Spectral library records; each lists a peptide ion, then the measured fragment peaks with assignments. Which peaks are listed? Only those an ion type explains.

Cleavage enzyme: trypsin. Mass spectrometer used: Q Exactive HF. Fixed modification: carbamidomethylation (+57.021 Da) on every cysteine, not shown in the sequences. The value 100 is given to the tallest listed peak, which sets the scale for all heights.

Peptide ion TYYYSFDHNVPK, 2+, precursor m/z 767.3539
moz: 120.08 | relInt: 9 | assignment: imm(F),
moz: 129.10 | relInt: 66 | assignment: y1-H2O,
moz: 136.08 | relInt: 47 | assignment: imm(Y),
moz: 147.11 | relInt: 10 | assignment: y1,
moz: 226.15 | relInt: 8 | assignment: y2-H2O,
moz: 237.12 | relInt: 100 | assignment: a2,
moz: 244.17 | relInt: 62 | assignment: y2,
moz: 265.12 | relInt: 70 | assignment: b2,
moz: 428.18 | relInt: 21 | assignment: b3,
moz: 553.77 | relInt: 9 | assignment: y9++,
moz: 594.33 | relInt: 15 | assignment: y5,
moz: 635.30 | relInt: 22 | assignment: y10++,
moz: 716.83 | relInt: 11 | assignment: y11++,
moz: 856.43 | relInt: 20 | assignment: y7,
moz: 925.45 | relInt: 9 | assignment: y8-H2O,
moz: 943.46 | relInt: 48 | assignment: y8,
moz: 1106.53 | relInt: 35 | assignment: y9,
moz: 1191.47 | relInt: 12 | assignment: b9,
moz: 1269.59 | relInt: 47 | assignment: y10,
moz: 1290.54 | relInt: 17 | assignment: b10
Confidence: 0.99

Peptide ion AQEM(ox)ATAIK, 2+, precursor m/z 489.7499
moz: 129.10 | relInt: 35 | assignment: y1-H2O,
moz: 130.09 | relInt: 12 | assignment: y1-NH3,
moz: 147.11 | relInt: 28 | assignment: y1,
moz: 183.08 | relInt: 46 | assignment: b2-NH3,
moz: 200.10 | relInt: 64 | assignment: b2,
moz: 260.20 | relInt: 12 | assignment: y2,
moz: 329.15 | relInt: 9 | assignment: b3,
moz: 331.23 | relInt: 15 | assignment: y3,
moz: 432.28 | relInt: 15 | assignment: y4,
moz: 445.22 | relInt: 21 | assignment: y8-H2O++,
moz: 454.23 | relInt: 8 | assignment: y8++,
moz: 503.32 | relInt: 23 | assignment: y5,
moz: 586.36 | relInt: 15 | assignment: y6-CH4SO,
moz: 650.36 | relInt: 23 | assignment: y6,
moz: 715.40 | relInt: 69 | assignment: y7-CH4SO,
moz: 761.39 | relInt: 10 | assignment: y7-H2O,
moz: 779.40 | relInt: 100 | assignment: y7,
moz: 890.43 | relInt: 10 | assignment: y8-NH3
Confidence: 0.99

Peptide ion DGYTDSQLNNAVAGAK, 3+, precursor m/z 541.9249
moz: 129.10 | relInt: 100 | assignment: y1-H2O,
moz: 136.08 | relInt: 69 | assignment: imm(Y),
moz: 147.11 | relInt: 18 | assignment: y1,
moz: 201.12 | relInt: 20 | assignment: y2-NH3,
moz: 275.17 | relInt: 15 | assignment: y3,
moz: 336.12 | relInt: 13 | assignment: b3,
moz: 346.21 | relInt: 27 | assignment: y4,
moz: 445.28 | relInt: 23 | assignment: y5,
moz: 516.31 | relInt: 19 | assignment: y6,
moz: 630.36 | relInt: 24 | assignment: y7,
moz: 727.37 | relInt: 11 | assignment: y8-NH3,
moz: 744.40 | relInt: 38 | assignment: y8,
moz: 857.48 | relInt: 17 | assignment: y9
Confidence: 0.99